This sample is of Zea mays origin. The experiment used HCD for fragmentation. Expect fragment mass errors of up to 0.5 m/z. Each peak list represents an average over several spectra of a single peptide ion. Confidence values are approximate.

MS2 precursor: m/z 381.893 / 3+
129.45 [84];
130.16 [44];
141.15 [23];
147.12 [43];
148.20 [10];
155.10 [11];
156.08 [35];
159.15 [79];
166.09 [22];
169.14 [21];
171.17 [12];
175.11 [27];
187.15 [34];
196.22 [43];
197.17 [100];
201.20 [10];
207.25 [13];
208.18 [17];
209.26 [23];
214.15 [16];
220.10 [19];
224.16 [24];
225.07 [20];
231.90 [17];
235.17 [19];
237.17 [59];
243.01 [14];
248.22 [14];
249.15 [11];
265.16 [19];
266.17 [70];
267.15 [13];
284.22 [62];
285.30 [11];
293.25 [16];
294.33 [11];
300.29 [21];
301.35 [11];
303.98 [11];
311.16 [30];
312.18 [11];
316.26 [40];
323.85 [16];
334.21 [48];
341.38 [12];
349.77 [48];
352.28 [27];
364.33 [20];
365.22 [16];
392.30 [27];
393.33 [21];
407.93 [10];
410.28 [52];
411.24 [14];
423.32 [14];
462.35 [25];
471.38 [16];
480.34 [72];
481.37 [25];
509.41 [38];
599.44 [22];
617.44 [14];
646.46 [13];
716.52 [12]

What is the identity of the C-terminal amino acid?
Lysine [K].

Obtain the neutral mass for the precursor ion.
Computed: 1142.657 Da. Method: (m/z − 1.00728) × 3.

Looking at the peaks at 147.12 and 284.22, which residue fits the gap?
Measured gap 137.10 versus residue mass 137.06: a match to histidine (H).

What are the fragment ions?
147.12 → y1
214.15 → a2
224.16 → b2-H2O
266.17 → y2-H2O
284.22 → y2
311.16 → b3-H2O
410.28 → b4-H2O
411.24 → b4-H2O iso1
462.35 → y4-H2O
480.34 → y4
481.37 → y4 iso1
617.44 → y5
716.52 → y6

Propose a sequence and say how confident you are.
QLSVVHPVHK - 0.99

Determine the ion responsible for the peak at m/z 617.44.
It is y5 at m/z 617.44: the last 5 residues (HPVHK), charge 1+.

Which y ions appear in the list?
y1, y2, y4, y5 and y6.